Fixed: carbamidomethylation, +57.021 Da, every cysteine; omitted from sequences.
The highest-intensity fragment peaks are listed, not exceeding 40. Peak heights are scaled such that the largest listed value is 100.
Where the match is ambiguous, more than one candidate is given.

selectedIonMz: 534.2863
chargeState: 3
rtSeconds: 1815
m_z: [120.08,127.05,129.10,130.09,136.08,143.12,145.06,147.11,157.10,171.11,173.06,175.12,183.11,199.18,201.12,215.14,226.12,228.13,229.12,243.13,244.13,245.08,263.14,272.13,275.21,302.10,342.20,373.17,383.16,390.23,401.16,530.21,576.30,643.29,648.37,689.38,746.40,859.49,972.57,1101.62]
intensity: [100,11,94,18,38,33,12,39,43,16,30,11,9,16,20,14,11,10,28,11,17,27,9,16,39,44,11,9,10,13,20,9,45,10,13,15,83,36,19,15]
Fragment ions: 147.11 [y1], 275.21 [y2], 390.23 [y3], 576.30 [y5], 689.38 [y6], 746.40 [y7], 859.49 [y8], 972.57 [y9], 1101.62 [y10], 157.10 [b2], 272.13 [b3], 401.16 [b4], 130.09 [y1-NH3], 383.16 [b4-H2O], 129.10 [a2], 244.13 [a3], 373.17 [a4], 143.12 [int LG-CO], 145.06 [int GD-CO], 171.11 [int LG], 173.06 [int GD], 201.12 [int EV-CO], 215.14 [int EI-CO], 228.13 [int GLG], 229.12 [int EV], 243.13 [int EI], 245.08 [int DE], 302.10 [int GDE], 342.20 [int VEI]
Putative IDs:
#1 VGDEVEILGLGEDKK (prob. 0.99)
Modifications: none
Monoisotopic mass: 1599.8356 Da
Explained intensity: 77%
Bonds covered: 12 of 14
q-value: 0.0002
Measured neutral mass: 1599.837 Da
Order not shown by the fragments: V1-G2, G11-E12

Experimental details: Digestion: trypsin. Precursors were fragmented using HCD; instrument: Q Exactive HF.